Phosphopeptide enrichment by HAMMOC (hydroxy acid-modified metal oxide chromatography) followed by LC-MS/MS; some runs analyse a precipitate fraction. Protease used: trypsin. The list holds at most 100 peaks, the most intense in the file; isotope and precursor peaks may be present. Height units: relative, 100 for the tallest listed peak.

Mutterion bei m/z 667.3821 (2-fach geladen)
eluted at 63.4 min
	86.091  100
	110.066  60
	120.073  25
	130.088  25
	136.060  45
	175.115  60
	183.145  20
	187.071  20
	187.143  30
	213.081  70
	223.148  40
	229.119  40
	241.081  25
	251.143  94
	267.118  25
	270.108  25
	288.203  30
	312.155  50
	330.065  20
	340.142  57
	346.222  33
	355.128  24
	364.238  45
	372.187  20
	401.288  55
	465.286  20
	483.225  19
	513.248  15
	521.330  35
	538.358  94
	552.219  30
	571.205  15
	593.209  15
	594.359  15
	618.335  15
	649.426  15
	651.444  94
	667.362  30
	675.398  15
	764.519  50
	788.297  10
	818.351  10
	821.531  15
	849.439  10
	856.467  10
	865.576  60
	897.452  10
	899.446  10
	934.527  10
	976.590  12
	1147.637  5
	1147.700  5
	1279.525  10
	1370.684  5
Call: [-17.0265]-QEVETLLHLIR (confidence 99%)
Mods: cyclisation to pyroglutamate on the N-terminus
Calculated monoisotopic mass: 1332.7402 Da
Explained intensity: 49%
Bond coverage: 9 of 10
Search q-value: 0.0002
Peak annotations:
| m/z | ion |
|---|---|
| 175.115 | y1 |
| 213.081 | a2 |
| 229.119 | EV internal |
| 241.081 | b2 |
| 288.203 | y2 |
| 312.155 | a3 |
| 340.142 | b3 |
| 364.238 | LLH internal |
| 401.288 | y3 |
| 465.286 | TLLH internal |
| 521.330 | y4-NH3 |
| 538.358 | y4 |
| 552.219 | b5-H2O |
| 651.444 | y5 |
| 764.519 | y6 |
| 865.576 | y7 |
| 976.590 | y8-H2O |